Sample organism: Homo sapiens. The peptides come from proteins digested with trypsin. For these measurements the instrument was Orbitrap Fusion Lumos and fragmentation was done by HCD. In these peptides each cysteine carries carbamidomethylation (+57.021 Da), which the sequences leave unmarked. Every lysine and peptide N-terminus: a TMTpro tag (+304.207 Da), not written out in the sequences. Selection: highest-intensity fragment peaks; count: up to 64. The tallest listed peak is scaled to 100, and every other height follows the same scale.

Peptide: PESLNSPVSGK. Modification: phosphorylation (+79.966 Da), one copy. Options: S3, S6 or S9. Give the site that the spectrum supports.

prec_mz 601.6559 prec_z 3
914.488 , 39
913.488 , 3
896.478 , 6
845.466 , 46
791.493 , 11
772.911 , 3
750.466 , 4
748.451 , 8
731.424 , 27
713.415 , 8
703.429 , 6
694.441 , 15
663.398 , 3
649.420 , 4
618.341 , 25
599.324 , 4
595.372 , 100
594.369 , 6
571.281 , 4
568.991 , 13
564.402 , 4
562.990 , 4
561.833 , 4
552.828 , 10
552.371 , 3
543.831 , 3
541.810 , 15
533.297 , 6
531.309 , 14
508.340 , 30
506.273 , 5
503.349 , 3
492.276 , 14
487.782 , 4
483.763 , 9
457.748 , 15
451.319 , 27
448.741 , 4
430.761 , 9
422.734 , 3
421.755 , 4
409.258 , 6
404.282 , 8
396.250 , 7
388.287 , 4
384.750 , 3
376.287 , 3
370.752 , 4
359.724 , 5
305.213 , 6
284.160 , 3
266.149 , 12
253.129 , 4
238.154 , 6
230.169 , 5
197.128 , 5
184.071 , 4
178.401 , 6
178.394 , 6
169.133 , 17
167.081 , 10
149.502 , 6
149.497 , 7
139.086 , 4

Localization to S6 is in line with b3 at 618.341, b4 at 731.424 and b5 at 845.466; localization to S3 is not. Checked against y3 at 595.372, y4 at 694.441 and y5 at 791.493: S6 fits, no fit for S9. The site turns out to be S6: PESLNS[Phospho]PVSGK.

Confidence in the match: firm, 99%
Labelled peaks: y3 at 595.372, b5 at 845.466, b6-H3PO4 at 914.488, y2 at 508.340, y1 at 451.319, b4 at 731.424, b3 at 618.341, internal-PV-CO at 169.133, y4 at 694.441, b2 at 531.309, prec-H3PO4+++ at 568.991, internal-PVS-H2O at 266.149, y5 at 791.493, y6-H3PO4++ at 430.761, b4-H2O at 713.415, y5++ at 396.250, a4 at 703.429, cleaved tag at 305.213, internal-PV at 197.128, y7-H3PO4++ at 487.782, internal-PVS at 284.160